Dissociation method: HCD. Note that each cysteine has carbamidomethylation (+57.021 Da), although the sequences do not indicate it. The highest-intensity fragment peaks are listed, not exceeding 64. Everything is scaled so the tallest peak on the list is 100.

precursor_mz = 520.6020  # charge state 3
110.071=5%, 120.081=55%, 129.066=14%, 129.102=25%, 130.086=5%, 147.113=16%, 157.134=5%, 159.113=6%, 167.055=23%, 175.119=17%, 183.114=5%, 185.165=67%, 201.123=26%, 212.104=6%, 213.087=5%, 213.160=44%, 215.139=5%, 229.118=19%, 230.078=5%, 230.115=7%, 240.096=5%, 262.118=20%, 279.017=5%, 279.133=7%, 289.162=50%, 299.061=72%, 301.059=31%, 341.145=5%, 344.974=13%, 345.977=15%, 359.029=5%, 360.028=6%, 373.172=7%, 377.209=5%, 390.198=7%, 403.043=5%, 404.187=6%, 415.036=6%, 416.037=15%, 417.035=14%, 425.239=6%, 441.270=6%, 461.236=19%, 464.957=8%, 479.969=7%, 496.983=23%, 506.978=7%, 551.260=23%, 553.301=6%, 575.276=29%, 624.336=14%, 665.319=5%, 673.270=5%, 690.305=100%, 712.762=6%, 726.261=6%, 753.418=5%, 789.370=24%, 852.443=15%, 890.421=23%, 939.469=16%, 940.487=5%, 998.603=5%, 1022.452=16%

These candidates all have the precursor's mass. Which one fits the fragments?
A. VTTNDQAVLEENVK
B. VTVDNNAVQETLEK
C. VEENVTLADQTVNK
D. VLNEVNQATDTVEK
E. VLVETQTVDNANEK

E
Matched b and y ions stand at 2 for A, 2 for B, 2 for C, 2 for D and 9 for E.

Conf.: 99%
Interpreted peaks:
- 147.113: y1+
- 390.198: y3+
- 461.236: y4+
- 575.276: y5+
- 690.305: y6+
- 789.370: y7+
- 890.421: y8+
- 213.160: b2+
- 441.270: b4+
- 129.102: y1-H2O+
- 130.086: y1-NH3+
- 373.172: y3-NH3+
- 551.260: y10-H2O++
- 665.319: y12-H2O++
- 753.418: b7-H2O+
- 185.165: a2+